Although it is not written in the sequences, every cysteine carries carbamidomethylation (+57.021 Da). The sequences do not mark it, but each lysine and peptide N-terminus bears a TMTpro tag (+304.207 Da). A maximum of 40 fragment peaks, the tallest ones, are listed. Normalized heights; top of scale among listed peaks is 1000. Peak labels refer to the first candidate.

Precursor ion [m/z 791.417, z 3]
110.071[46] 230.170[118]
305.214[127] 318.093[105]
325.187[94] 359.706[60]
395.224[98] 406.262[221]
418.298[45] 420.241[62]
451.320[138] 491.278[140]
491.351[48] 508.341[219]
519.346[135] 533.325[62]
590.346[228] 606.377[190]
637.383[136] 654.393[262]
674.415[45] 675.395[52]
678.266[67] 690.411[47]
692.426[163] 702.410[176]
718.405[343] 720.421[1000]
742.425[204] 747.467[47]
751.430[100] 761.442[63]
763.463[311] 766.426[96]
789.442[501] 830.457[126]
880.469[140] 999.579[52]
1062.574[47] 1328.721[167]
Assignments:
- 451.32: y_1 +K
- 508.34: y_2 +G
- 637.38: y_3 +E
- 766.43: y_4 +E
- 880.47: y_5 +N
- 420.24: b_1 +D
- 491.28: b_2 +A
- 590.35: b_3 +V
- 718.41: b_4 +Q
- 789.44: b_5 +A
- 999.58: b_7 +PL
- 1062.57: y_7-H3PO4
- 690.41: a_4
- 761.44: a_5
- 325.19: int. PLN
- 305.21: cleaved tag
Top hit: DAVQAPLNVS(+79.97)LNEEGK
Match confidence: confident
Lower-ranked matches: -
Calculated monoisotopic mass: 2371.2282 Da; Intensity explained: 39%; Backbone bonds with an ion: 11 of 15; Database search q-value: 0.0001; Source protein: Nucleoprotein TPR (Tpr, F6ZDS4); Protein positions: 1250-1265; Taxon: Mus musculus; Observed mass: 2371.229 Da; Stretches of unproven order: P6-L7, N8-L11

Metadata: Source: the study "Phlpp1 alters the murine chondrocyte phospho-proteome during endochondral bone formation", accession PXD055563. Taxonomy: Mus musculus. Recorded for this sample: material: chondrocytes; extract: phosphopeptide enriched (Fe-NTA); fraction: 05. Protein cleavage by trypsin. Data acquired on Orbitrap Fusion Lumos.